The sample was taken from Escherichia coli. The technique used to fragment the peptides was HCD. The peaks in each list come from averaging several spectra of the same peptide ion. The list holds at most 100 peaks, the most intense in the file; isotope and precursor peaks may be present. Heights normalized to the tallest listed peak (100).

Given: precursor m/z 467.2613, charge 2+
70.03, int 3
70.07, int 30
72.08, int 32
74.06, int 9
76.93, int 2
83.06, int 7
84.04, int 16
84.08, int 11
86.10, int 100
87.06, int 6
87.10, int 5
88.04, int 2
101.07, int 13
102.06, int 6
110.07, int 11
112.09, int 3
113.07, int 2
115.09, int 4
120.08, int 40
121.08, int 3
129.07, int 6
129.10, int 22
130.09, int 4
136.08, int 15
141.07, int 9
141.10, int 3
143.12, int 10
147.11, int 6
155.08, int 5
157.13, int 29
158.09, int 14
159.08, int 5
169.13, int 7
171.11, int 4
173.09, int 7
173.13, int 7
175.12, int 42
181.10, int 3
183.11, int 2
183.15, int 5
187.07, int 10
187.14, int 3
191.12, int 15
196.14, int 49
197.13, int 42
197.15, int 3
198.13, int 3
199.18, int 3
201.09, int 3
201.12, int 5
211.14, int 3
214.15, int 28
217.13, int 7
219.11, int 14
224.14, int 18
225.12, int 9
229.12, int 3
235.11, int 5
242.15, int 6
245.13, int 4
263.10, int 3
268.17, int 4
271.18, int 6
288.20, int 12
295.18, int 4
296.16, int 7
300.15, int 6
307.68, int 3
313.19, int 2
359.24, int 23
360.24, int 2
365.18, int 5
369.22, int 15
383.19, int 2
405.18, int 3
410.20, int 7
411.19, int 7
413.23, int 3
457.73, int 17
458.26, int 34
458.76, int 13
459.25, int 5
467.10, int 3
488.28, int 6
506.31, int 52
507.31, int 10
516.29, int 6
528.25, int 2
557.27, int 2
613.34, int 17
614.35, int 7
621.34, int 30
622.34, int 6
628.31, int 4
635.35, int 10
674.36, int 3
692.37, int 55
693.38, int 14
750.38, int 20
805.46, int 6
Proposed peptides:
  QLADFAIR - 99%
Mods: none
Theoretical neutral mass: 932.5080 Da
Protein match: Protein nucleotidyltransferase SelO (selO, P77649)
Location: 195-202
Species: Escherichia coli
Order not shown by the fragments: none
Peaks accounted for: 84.04 immonium Q-NH3, 86.10 immonium L/I, 87.10 immonium L/I M+1, 88.04 immonium D, 101.07 a1, 112.09 immonium R-NH3, 120.08 immonium F, 121.08 immonium F M+1, 158.09 y1-NH3, 159.08 AD-CO internal, 175.12 y1, 187.07 AD internal, 191.12 FA-CO internal, 214.15 a2, 219.11 FA internal, 224.14 b2-H2O, 225.12 b2-NH3, 235.11 DF-CO internal, 242.15 b2, 263.10 DF internal, 271.18 y2-NH3, 288.20 y2, 295.18 b3-H2O, 296.16 b3-NH3, 300.15 LAD internal, 313.19 b3, 359.24 y3, 360.24 y3 M+1, 405.18 ADFA internal, 410.20 b4-H2O, 411.19 b4-NH3, 458.26 prec-H2O++, 458.76 prec-H2O++ M+1, 506.31 y4, 507.31 y4 M+1, 557.27 b5-H2O, 621.34 y5, 622.34 y5 M+1, 628.31 b6-H2O, 674.36 y6-H2O, 692.37 y6, 693.38 y6 M+1, 805.46 y7